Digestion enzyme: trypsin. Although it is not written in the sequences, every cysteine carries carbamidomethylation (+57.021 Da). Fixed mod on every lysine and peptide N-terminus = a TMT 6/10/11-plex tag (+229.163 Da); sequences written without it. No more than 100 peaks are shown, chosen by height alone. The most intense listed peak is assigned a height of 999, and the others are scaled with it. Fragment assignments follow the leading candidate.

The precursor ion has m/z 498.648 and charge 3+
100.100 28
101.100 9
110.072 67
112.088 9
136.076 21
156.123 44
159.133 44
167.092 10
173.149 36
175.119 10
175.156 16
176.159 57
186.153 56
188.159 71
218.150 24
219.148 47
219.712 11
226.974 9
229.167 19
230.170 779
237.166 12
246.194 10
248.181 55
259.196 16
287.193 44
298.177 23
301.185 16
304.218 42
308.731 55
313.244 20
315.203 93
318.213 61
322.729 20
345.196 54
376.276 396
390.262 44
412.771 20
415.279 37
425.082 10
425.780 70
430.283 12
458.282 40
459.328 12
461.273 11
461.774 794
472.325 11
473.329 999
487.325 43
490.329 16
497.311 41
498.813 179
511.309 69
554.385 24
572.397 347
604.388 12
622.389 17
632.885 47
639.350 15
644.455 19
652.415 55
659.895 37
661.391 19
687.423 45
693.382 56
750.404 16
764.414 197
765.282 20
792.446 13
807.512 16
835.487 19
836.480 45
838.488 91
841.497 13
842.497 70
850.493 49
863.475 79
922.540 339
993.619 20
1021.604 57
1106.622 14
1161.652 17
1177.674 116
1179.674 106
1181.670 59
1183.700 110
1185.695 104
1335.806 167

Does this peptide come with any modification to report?
Negative.

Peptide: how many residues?
It contains 7 residues.

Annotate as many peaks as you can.
136.076: immonium Y; 230.170: cleaved tag; 237.166: y2 2+; 259.196: a1; 287.193: b1; 322.729: b2 2+; 376.276: y1; 461.774: b4 2+; 473.329: y2; 511.309: b5 2+; 554.385: y3-H2O; 572.397: y3; 644.455: b2; 687.423: y4; 807.512: b3; 850.493: y5; 922.540: b4; 993.619: a5; 1021.604: b5

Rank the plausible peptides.
GKYDVPK, probability 0.99

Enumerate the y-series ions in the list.
y1, y2, y3, y4 and y5.

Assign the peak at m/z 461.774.
For m/z 461.774, the assignment is b4 2+: the first 4 residues (GKYD), charge 2+.

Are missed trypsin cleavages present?
1, located after K2.